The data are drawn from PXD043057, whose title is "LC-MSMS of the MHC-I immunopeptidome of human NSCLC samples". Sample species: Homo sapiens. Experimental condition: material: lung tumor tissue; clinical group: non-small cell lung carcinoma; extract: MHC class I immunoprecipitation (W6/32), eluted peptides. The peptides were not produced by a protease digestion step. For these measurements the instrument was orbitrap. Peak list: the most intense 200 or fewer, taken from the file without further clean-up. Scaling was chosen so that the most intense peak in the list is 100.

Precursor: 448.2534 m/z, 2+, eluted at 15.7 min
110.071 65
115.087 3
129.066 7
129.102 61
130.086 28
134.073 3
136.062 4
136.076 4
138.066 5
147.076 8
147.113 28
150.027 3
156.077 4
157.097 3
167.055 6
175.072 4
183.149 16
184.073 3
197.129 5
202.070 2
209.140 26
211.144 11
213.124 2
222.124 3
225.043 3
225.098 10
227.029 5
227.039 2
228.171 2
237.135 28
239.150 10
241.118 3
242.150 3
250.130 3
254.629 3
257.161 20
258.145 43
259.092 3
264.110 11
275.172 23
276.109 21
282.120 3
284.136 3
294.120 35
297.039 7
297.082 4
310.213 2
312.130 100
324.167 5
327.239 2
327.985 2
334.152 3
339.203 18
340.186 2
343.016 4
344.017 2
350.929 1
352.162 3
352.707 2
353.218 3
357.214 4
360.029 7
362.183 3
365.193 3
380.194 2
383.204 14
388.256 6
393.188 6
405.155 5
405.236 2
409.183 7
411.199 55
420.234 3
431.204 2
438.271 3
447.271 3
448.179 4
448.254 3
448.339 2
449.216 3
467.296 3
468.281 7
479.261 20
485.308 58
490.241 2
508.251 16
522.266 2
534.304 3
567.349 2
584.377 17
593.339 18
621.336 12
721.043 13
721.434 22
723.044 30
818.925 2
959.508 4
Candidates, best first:
- SSHVPIQK (99%)
Modifications: none
Molecular formula: C39H66N12O12
Calculated monoisotopic mass: 894.4923 Da
Precursor mass error: -0.1 ppm
Intensity explained: 74%
Source protein: Cullin-4B (CUL4B, Q13620)
Position in protein: 110-117
Protein's organism: Homo sapiens
Observed mass: 894.492 Da
Residues the ladder does not order: none
Fragment annotation: 110.071 = Imm-H, 129.102 = y1-H2O, 130.086 = y1-NH3, 147.076 = a2, 147.113 = y1, 175.072 = b2, 183.149 = internal PI-CO, 197.129 = internal VP, 209.140 = internal HV-CO, 211.144 = internal PI, 225.098 = internal SH, 237.135 = internal HV, 242.150 = internal IQ, 254.629 = b5²⁺, 257.161 = y2-H2O, 258.145 = y2-NH3, 275.172 = y2, 284.136 = a3, 294.120 = b3-H2O, 310.213 = internal VPI, 312.130 = b3, 324.167 = internal SHV, 339.203 = internal PIQ, 352.707 = y6-NH3²⁺, 383.204 = a4, 388.256 = y3, 393.188 = b4-H2O, 411.199 = b4, 438.271 = internal VPIQ, 447.271 = internal HVPI, 448.254 = parent²⁺, 467.296 = y4-H2O, 468.281 = y4-NH3, 485.308 = y4, 490.241 = b5-H2O, 508.251 = b5, 567.349 = y5-NH3, 584.377 = y5, 593.339 = a6, 621.336 = b6, 721.434 = y6